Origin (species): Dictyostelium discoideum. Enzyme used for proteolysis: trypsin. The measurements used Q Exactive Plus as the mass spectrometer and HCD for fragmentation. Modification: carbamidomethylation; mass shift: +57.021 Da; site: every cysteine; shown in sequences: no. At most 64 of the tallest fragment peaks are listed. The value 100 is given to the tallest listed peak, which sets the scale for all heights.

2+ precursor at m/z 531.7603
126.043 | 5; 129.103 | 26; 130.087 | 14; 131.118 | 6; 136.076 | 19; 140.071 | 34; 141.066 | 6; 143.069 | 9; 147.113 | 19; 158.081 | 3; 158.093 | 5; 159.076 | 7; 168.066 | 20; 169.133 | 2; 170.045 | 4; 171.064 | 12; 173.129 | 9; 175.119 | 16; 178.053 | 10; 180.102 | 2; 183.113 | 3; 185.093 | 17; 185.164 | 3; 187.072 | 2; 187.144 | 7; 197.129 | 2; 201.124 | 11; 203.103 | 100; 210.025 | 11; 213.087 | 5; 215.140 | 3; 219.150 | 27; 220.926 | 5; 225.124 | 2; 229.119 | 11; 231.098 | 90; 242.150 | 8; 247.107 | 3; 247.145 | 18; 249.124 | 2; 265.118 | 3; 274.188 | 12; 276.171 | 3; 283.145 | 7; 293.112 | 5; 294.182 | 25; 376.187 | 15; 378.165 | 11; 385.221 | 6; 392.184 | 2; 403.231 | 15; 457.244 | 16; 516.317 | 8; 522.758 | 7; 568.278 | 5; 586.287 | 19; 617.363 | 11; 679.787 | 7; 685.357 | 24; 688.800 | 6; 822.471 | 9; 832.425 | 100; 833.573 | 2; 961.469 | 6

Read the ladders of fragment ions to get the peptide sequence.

At charge 2+, a precursor m/z of 531.7603 gives a neutral mass of 1061.506 Da.

We read the y series from the C-terminus, starting from water plus a proton (19.018):
y1 147.113: +128.095 = K
y2 294.182: +147.069 = F
y3 457.244: +163.062 = Y
y4 586.287: +129.043 = E
y5 685.357: +99.070 = V
y6 832.425: +147.068 = F
y7 961.469: +129.044 = E
From the end of the y ladder to the whole peptide (MH+): 101.04 = T

Series: b; read from: N-terminus; start: a proton (1.007):
b2 231.098: +230.091 = a gap that fits E + T, or M + V (order open)
b3 378.165: +147.067 = F

The matched sequence, TEFVEYFK, has a theoretical mass of 1061.507 Da.

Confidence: 0.99
Assigned peaks: 129.103 -> y1-H2O, 130.087 -> y1-NH3, 136.076 -> Imm-Y, 147.113 -> y1, 201.124 -> internal VE-CO, 203.103 -> a2, 213.087 -> b2-H2O, 219.150 -> internal FV-CO, 229.119 -> internal VE, 231.098 -> b2, 247.145 -> internal FV, 265.118 -> internal EY-CO, 276.171 -> y2-H2O, 293.112 -> internal EY, 294.182 -> y2, 376.187 -> internal EFV, 378.165 -> b3, 392.184 -> internal VEY, 457.244 -> y3, 522.758 -> parent-H2O²⁺, 568.278 -> y4-H2O, 586.287 -> y4, 685.357 -> y5, 832.425 -> y6, 961.469 -> y7